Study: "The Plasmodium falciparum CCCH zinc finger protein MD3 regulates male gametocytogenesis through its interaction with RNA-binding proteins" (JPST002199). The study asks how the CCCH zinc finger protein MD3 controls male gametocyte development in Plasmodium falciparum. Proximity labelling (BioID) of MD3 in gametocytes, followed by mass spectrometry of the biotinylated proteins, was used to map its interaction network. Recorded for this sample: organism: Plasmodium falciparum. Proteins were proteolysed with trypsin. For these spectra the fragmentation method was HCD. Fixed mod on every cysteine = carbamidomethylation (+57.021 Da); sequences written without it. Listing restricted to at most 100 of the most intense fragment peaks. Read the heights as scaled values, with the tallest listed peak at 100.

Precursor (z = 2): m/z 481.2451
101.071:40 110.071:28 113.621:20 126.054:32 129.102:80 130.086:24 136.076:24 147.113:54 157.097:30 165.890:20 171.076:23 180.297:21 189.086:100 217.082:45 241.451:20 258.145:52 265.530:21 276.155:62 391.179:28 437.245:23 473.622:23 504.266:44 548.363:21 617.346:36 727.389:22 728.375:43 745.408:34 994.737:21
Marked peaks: 147.113 y(1)+ +K; 276.155 y(2)+ +E; 391.179 y(3)+ +D; 504.266 y(4)+ +L; 617.346 y(5)+ +I; 745.408 y(6)+ +Q; 217.082 b(2)+ +SE; 129.102 y(1)-H2O+; 130.086 y(1)-NH3+; 258.145 y(2)-H2O+; 728.375 y(6)-NH3+; 189.086 a(2)+; 101.071 imm Q
Rank 1: SEQILDEK
Estimated confidence: very high
PTMs: none
Matched intensity: 65%
Bonds covered: 6 of 7
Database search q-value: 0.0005
Order not fixed by the main ion series: S1-E2